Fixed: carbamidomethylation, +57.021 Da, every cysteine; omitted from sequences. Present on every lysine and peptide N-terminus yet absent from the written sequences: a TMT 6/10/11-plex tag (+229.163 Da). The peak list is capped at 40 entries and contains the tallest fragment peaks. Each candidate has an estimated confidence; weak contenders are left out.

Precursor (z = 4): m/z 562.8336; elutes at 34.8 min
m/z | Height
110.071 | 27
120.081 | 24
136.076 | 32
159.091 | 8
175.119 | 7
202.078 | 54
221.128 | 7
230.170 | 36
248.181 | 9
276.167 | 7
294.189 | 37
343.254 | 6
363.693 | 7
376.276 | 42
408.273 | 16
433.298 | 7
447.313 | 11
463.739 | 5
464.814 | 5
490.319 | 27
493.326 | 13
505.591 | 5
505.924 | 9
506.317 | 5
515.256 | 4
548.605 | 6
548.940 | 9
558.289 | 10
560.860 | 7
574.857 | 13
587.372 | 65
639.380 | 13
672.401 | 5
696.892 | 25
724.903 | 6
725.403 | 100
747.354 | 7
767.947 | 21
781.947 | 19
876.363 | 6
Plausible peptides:
1) LKDLGYEN(deam)GLVPNK: 98%
Modified residues: deamidation on N8
Error: -1.3 ppm
Cleavages seen: 12 of 13
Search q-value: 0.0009
Source protein: Carbamoyl phosphate synthase large chain (carB, A0A411DKQ7)
Location: 866-879
Order not shown by the fragments: K2-D3
Annotated peaks:
ion	m/z
b9²⁺	725.403
y3	587.372
y1	376.276
y3²⁺	294.189
whole tag	230.170
imm. Y	136.076
y2	490.319
b8²⁺	696.892
b10²⁺	781.947
b3²⁺	408.273
b7²⁺	639.380
b5²⁺	493.326
b6²⁺	574.857
b1	343.254
b4²⁺	464.814

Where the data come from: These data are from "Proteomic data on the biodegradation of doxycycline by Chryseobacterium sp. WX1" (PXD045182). Organism: Chryseobacterium sp. P567. Sample conditions: strain: WX1; material: cells; time: 24 h; medium: doxycycline degradation medium. Protease for the digest: trypsin. Acquired on Orbitrap Exploris 480 with HCD.